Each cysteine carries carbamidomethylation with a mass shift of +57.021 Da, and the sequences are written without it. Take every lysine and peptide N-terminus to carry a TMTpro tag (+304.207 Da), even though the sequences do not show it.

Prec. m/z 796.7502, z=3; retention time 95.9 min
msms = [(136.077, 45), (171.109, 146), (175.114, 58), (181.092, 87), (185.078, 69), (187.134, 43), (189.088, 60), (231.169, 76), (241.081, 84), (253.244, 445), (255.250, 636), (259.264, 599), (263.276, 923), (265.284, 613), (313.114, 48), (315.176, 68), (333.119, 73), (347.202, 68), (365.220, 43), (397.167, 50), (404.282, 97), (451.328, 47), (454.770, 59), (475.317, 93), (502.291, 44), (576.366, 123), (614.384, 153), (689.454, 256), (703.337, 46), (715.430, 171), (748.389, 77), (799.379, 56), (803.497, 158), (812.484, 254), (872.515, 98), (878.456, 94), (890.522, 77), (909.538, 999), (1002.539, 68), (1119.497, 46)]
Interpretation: VATLNSEEESDPPTYK
Match confidence: 99%
PTMs: only the fixed ones
Molecular formula: C92[13C]14H168N20[15N]4O37
Theoretical neutral mass: 2387.2353 Da
Precursor mass error: -2.7 ppm
Bonds covered: 11 of 15
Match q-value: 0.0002
Protein's organism: Cricetulus griseus
Neutral mass: 2387.229 Da
Stretches of unproven order: E7-D11
Marked peaks: 136.077 imm(Y); 404.282 b1; 451.328 y1; 475.317 b2; 576.366 b3; 614.384 y2; 689.454 b4; 715.430 y3; 803.497 b5; 812.484 y4; 872.515 b6-H2O; 890.522 b6; 909.538 y5; 1002.539 b7-NH3

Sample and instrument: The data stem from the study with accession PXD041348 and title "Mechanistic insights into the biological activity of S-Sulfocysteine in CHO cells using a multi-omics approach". Sampled organism(s): Cricetulus griseus. The sample: run type: fraction series; strain: CHO-K1 GS; material: cells; extract: tryptic peptides, high pH reversed-phase fraction; fraction: fraction 2. The peptides come from proteins digested with trypsin. Data acquired on timsTOF Pro.